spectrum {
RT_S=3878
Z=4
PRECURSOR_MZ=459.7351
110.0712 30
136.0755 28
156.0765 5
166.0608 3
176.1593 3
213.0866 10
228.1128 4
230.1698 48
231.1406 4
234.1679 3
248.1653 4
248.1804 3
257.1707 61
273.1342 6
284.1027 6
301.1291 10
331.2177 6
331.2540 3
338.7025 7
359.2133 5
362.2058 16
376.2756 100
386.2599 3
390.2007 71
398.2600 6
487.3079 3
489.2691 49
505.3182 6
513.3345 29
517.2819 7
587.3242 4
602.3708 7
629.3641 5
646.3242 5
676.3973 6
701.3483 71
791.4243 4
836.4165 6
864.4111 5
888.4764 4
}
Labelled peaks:
* 376.28 = y1
* 505.32 = y2
* 602.37 = y3
* 331.22 = b1
* 517.28 = b3
* 646.32 = b4
* 487.31 = y2-H2O
* 230.17 = tag ion
Suggested sequence: (tmt)-TEGENC(cam)VNTPEK(tmt)
How sure: near certain, 99%
Modifications: a TMT 6/10/11-plex tag on the N-terminus, carbamidomethylation on C6 and a TMT 6/10/11-plex tag on K12
Calculated mass: 1834.9137 Da
Error: -1.3 ppm
Bonds covered: 6 of 11
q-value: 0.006
Observed mass: 1834.911 Da

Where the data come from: Sample: Sus scrofa domesticus. The sample: material: lung tissue; tmt mix: control and hydrogen sulfide inhalation lung samples; fraction: fraction 4. Proteolysis: trypsin. The instrument in this experiment was Orbitrap Fusion Lumos; ions were fragmented by HCD.